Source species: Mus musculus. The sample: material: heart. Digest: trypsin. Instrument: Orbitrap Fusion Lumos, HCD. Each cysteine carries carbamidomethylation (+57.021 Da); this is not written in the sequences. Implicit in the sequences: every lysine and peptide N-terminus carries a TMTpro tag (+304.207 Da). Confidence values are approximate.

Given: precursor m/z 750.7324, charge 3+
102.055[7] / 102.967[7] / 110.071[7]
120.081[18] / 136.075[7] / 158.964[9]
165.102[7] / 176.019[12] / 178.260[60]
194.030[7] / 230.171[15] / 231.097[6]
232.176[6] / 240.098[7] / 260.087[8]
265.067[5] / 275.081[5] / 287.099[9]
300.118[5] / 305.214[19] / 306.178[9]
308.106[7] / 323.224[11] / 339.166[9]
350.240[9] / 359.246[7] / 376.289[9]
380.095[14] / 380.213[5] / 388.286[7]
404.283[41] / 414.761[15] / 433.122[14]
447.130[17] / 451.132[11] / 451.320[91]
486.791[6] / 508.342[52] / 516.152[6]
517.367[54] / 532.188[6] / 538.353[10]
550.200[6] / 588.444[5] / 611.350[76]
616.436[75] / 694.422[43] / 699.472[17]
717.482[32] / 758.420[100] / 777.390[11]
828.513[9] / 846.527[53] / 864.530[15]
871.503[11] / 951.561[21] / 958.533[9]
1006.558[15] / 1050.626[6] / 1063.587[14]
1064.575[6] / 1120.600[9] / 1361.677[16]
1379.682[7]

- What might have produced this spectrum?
  VLVTECGGGDSIFCK [99%]

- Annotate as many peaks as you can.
  758.420 -> y_3 | 451.320 -> y_1 | 611.350 -> y_2 | 616.436 -> b_3 | 517.367 -> b_2 | 846.527 -> b_5 | 404.283 -> b_1 | 717.482 -> b_4 | 305.214 -> intact tag | 120.081 -> imm. F | 699.472 -> b_4-H2O | 1361.677 -> b_11-H2O | 1006.558 -> b_6 | 1063.587 -> b_7 | 871.503 -> y_4 | 376.289 -> a_1 | 828.513 -> b_5-H2O | 1120.600 -> b_8 | 958.533 -> y_5 | 287.099 -> GGGD internal | 306.178 -> y_2^2 | 260.087 -> GDS internal | 308.106 -> FC internal | 102.055 -> imm. E | 1379.682 -> b_11 | 231.097 -> TE internal | 275.081 -> CGG internal | 588.444 -> a_3